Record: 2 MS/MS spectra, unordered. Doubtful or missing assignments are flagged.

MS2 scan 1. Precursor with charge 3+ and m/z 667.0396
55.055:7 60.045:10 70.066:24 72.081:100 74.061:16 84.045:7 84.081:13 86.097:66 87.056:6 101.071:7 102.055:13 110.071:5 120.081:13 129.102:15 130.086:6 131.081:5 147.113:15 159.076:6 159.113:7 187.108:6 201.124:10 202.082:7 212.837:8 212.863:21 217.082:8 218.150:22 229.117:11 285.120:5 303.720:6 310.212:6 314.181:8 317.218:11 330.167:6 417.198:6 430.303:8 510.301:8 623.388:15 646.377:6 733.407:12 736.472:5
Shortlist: {"KGQPVLLGTGSVESSELVAK": "99%"}
Intensity explained: 85%
Source protein: Protein translocase subunit SecA (secA, A0ABM9MYS3)
Location: 458-477
Organism: Fructobacillus tropaeoli
Measured neutral mass: 1998.097 Da
Peaks accounted for:
55.055 7 unknown
60.045 10 imm S
70.066 24 imm P
72.081 100 imm V
74.061 16 y1++
84.045 7 imm E-H2O
84.081 13 imm K-NH3
86.097 66 imm L/I
87.056 6 unknown
101.071 7 imm Q
102.055 13 imm E
110.071 5 unknown
120.081 13 unknown
129.102 15 y1-H2O+
130.086 6 y1-NH3+
131.081 5 internal-GT-CO
147.113 15 y1+
159.076 6 internal-GT
159.113 7 y3++
187.108 6 internal-SV
201.124 10 y2-NH3+
202.082 7 unknown
212.837 8 unknown
212.863 21 unknown
217.082 8 internal-ES
218.150 22 y2+
229.117 11 internal-VE
285.120 5 unknown
303.720 6 unknown
310.212 6 internal-PVL
314.181 8 b3+
317.218 11 y3+
330.167 6 internal-SEL
417.198 6 internal-SSEL
430.303 8 y4+
510.301 8 b5+
623.388 15 b6+
646.377 6 y6+
733.407 12 y7+
736.472 5 b7+

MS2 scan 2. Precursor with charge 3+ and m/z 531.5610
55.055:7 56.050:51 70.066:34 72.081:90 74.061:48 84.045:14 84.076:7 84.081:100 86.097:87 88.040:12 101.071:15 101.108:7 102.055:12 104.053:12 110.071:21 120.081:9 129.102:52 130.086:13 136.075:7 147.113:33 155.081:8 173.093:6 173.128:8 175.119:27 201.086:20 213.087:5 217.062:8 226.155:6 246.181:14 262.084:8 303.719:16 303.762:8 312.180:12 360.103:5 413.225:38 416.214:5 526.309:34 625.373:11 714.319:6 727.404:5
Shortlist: {"M(+15.99)NMDDEDTVITHR": "75%", "MNM(+15.99)DDEDTVITHR": "20%"}
Source protein: Protein translocase subunit SecA (secA, A0ABM9MYS3)
Location: 591-603
Organism: Fructobacillus tropaeoli
Measured neutral mass: 1591.661 Da
Peaks accounted for for the first candidate:
55.055 7 unknown
56.050 51 unknown
70.066 34 unknown
72.081 90 imm V
74.061 48 imm T
84.045 14 imm E-H2O
84.076 7 unknown
84.081 100 unknown
86.097 87 imm L/I
88.040 12 imm D
101.071 15 unknown
101.108 7 unknown
102.055 12 imm E
104.053 12 imm M
110.071 21 imm H
120.081 9 unknown
129.102 52 unknown
130.086 13 unknown
136.075 7 unknown
147.113 33 unknown
155.081 8 unknown
173.093 6 unknown
173.128 8 unknown
175.119 27 y1+
201.086 20 unknown
213.087 5 unknown
217.062 8 unknown
226.155 6 unknown
246.181 14 unknown
262.084 8 b2+
303.719 16 unknown
303.762 8 unknown
312.180 12 y2+
360.103 5 internal-DDE
413.225 38 y3+
416.214 5 unknown
526.309 34 y4+
625.373 11 y5+
714.319 6 y12-H2O++
727.404 5 unknown

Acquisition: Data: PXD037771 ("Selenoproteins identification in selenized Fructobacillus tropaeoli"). The sample was sourced from Fructobacillus tropaeoli. The enzyme used for digestion was trypsin. Acquisition details: instrument Q Exactive HF, fragmentation HCD.